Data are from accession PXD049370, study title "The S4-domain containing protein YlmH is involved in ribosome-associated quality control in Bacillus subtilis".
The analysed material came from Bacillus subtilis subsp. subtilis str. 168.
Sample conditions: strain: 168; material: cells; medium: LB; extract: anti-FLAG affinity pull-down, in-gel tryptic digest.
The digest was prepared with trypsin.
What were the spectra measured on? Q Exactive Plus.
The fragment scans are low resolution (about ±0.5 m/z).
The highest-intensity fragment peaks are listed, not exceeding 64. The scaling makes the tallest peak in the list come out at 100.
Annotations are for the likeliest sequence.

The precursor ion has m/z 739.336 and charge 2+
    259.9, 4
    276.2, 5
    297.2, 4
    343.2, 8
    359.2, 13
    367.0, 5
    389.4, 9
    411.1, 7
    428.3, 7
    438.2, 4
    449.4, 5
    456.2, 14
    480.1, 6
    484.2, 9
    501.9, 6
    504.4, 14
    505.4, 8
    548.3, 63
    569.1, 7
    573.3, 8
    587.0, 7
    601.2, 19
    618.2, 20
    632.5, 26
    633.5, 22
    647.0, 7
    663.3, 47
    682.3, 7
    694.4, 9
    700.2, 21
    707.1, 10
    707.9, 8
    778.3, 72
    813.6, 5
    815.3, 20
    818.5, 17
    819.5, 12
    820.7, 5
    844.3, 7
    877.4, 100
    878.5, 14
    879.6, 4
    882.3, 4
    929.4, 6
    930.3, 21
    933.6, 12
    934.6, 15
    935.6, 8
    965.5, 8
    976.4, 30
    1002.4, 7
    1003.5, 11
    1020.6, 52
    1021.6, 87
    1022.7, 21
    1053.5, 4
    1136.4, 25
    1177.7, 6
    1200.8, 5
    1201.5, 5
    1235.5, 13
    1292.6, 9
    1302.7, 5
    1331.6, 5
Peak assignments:
y7 877.4
y6 778.3
y4 548.3
y5 663.3
y8 976.4
y9 1136.4
b8 930.3
b6 700.2
y10++ 618.2
b7 815.3
b5 601.2
y7 13C 878.5
y10 1235.5
b4-H2O 484.2
a5 573.3
b6-H2O 682.3
Top candidate: IEVC[Carbamidomethyl]VVDDPM[Oxidation]ER - firm
Mods: carbamidomethylation on C4 and oxidation on M10
Molecular formula: C60H100N16O23S2
Monoisotopic mass: 1476.6589 Da
Intensity explained: 48%
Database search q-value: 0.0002
From protein: Uncharacterized protein YurQ (yurQ, O32158)
Organism: Bacillus subtilis
Observed mass: 1476.657 Da
Order not shown by the fragments: I1-E2, P9-R12